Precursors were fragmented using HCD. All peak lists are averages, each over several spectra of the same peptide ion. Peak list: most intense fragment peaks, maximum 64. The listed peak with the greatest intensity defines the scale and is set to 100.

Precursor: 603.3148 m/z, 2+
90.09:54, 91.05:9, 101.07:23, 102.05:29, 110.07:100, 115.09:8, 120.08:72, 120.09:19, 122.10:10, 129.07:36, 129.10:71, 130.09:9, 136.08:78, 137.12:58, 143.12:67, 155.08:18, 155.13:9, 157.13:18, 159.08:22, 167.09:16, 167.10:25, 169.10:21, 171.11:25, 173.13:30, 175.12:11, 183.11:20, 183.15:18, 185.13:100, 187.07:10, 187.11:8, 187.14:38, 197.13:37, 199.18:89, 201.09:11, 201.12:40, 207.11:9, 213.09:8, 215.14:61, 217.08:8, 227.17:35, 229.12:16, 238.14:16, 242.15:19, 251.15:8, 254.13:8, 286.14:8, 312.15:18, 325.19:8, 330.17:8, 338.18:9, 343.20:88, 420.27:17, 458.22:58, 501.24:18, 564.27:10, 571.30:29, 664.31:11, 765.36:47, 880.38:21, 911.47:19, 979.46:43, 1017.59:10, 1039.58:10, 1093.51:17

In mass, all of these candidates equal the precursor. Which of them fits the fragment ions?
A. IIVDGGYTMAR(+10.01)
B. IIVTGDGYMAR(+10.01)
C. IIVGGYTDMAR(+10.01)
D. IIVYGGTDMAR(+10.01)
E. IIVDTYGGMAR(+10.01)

IIVDTYGGMAR(+10.01), labeled E. Matched b and y ions: 5 for A, 4 for B, 4 for C, 4 for D and 7 for E.

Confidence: 99%
Peak assignments:
| m/z | ion |
|---|---|
| 185.13 | y1 |
| 501.24 | y5 |
| 664.31 | y6 |
| 765.36 | y7 |
| 880.38 | y8 |
| 979.46 | y9 |
| 227.17 | b2 |
| 199.18 | a2 |
| 136.08 | imm. Y |